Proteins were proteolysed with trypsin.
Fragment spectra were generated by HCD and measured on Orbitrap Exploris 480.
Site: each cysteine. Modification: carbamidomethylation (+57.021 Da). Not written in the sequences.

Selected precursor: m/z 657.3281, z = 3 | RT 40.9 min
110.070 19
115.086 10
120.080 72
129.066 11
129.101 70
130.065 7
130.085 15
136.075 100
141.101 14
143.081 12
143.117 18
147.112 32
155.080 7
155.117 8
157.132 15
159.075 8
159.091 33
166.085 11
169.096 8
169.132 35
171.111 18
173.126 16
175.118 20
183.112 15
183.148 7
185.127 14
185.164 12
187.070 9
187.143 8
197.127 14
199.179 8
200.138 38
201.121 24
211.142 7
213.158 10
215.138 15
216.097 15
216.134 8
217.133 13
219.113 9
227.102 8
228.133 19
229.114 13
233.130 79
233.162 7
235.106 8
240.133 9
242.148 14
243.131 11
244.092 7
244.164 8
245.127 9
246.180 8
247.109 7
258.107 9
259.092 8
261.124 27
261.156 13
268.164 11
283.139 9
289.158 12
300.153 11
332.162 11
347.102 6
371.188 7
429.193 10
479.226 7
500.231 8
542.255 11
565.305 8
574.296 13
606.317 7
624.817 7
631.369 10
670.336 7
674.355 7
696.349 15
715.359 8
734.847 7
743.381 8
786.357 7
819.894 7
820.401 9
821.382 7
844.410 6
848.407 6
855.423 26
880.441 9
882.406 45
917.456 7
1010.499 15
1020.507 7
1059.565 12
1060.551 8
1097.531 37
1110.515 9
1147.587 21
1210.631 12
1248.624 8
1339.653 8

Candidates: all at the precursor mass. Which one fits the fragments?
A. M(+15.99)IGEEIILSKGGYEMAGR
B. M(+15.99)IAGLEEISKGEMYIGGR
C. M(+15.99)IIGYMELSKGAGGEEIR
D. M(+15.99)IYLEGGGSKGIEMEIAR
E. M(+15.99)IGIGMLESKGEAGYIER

B, i.e. M(+15.99)IAGLEEISKGEMYIGGR. b and y ions that find a matching peak: 3 for A, 14 for B, 3 for C, 3 for D and 3 for E.

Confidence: almost certain
Peak labels: 175.118 [y1], 289.158 [y3], 565.305 [y5], 696.349 [y6], 882.406 [y8], 1010.499 [y9], 1097.531 [y10], 1210.631 [y11], 1339.653 [y12], 670.336 [y12 2+], 734.847 [y13 2+], 819.894 [y15 2+], 855.423 [y16 2+], 261.124 [b2], 332.162 [b3], 197.127 [b2-CH4SO], 268.164 [b3-CH4SO], 233.130 [a2], 242.148 [internal IAG], 300.153 [internal GLE], 371.188 [internal AGLE], 429.193 [internal GLEE], 136.075 [imm(Y)], 820.401 [y15 2+ M+1]
Probably co-isolated: NLDQAPFYAIM(+15.99)VTPAVHHTMGGIK [z=4] - 147.112 [y1], 228.133 [b2], 542.255 [b5], 743.381 [y7], 880.441 [y8], 1147.587 [y11]